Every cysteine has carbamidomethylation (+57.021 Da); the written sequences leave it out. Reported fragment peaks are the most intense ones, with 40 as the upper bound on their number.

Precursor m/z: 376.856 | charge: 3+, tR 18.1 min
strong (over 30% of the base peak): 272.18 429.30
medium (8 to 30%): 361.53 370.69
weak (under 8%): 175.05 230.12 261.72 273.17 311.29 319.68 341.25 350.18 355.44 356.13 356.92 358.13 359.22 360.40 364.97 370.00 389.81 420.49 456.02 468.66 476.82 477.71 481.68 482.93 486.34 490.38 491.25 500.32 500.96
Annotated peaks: 175.05 (y1), 272.18 (y2), 361.53 (y6++), 429.30 (b7++)
Best hit: LRHN[Deamidated]GYDPR (confidence 70%)
Precursor neutral mass: 1127.546 Da

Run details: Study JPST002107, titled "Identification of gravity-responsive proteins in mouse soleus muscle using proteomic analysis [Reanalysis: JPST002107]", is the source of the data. The origin of the sample is Mus musculus. Peptides were produced with trypsin as the protease. Spectra were acquired by CID fragmentation; the instrument was LTQ Orbitrap Elite. Fragments were measured at unit resolution, so match them within 0.5 m/z.